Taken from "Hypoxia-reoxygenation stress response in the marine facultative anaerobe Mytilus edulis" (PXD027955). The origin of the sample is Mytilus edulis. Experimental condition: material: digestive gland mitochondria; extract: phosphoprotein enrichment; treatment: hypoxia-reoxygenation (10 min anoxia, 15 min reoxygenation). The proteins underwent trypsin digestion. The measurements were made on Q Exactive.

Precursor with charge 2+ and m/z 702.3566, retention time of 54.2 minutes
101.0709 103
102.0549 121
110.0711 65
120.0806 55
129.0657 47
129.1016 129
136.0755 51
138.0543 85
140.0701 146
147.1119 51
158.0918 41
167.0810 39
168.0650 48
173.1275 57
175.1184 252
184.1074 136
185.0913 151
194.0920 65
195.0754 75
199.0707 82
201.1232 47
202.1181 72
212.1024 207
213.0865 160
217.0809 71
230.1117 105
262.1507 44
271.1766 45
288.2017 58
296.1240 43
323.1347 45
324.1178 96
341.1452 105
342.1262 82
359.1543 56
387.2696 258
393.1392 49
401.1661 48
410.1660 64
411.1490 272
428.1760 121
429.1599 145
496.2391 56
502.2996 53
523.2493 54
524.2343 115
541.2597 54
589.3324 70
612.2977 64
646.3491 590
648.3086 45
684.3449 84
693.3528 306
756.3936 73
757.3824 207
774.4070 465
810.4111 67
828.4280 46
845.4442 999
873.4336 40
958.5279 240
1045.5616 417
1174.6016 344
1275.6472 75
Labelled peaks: y_1 175.1184, y_2 288.2017, y_3 387.2696, y_4 502.2996, y_5 589.3324, y_6 646.3491, y_7 774.4070, y_8 845.4442, y_9 958.5279, y_10 1045.5616, y_11 1174.6016, y_12 1275.6472, b_2 230.1117, b_3 359.1543, y_1-NH3 158.0918, y_2-NH3 271.1766, y_7-H2O 756.3936, y_7-NH3 757.3824, b_2-H2O 212.1024, b_2-NH3 213.0865, b_3-H2O 341.1452, b_3-NH3 342.1262, b_4-H2O 428.1760, b_4-NH3 429.1599, b_5-H2O 541.2597, b_6-H2O 612.2977, a_1 101.0709, a_2 202.1181, precursor-H2O^2 693.3528, internal-SL-CO 173.1275, internal-ES-H2O 199.0707, internal-SL 201.1232, internal-ES 217.0809, immonium E 102.0549
ID: QTESLAQGSDVIR
Confidence in the match: 99%
Runners-up: nothing close
PTMs: none
Calculated monoisotopic mass: 1402.7052 Da
Bonds covered: 12 of 12
Measured neutral mass: 1402.699 Da